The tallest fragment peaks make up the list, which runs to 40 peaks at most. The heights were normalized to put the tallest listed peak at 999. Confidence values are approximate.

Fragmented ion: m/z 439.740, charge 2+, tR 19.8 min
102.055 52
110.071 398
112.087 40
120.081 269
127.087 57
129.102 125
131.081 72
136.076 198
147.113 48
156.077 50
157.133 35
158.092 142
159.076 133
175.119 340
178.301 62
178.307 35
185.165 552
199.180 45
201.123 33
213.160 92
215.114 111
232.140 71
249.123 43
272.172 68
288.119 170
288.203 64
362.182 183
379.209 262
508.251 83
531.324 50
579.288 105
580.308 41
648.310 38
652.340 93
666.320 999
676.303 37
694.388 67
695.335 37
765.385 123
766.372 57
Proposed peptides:
#1 LVSAEFGR (prob. 99%)
Monoisotopic mass: 877.4658 Da; Matched intensity: 70%; Protein match: Spectrin beta chain (O3P69_005118, A0AAW0UD94); Location: 2041-2048; Taxon: Scylla paramamosain; Observed mass: 877.465 Da; Residues whose order the peaks leave open: none
Peak annotations:
imm. E 102.06
imm. R-NH3 112.09
imm. F 120.08
internal SA-CO 131.08
y1-NH3 158.09
internal SA 159.08
y1 175.12
a2 185.17
b2 213.16
y2-NH3 215.11
y2 232.14
internal SAE 288.12
y3-NH3 362.18
y3 379.21
y4 508.25
y5 579.29
y6-H2O 648.31
y6 666.32
y7 765.39

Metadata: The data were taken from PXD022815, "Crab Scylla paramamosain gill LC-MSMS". The sample material stems from Scylla paramamosain. The proteins underwent trypsin digestion. The instrument was Orbitrap Fusion Lumos, and the fragmentation method was HCD.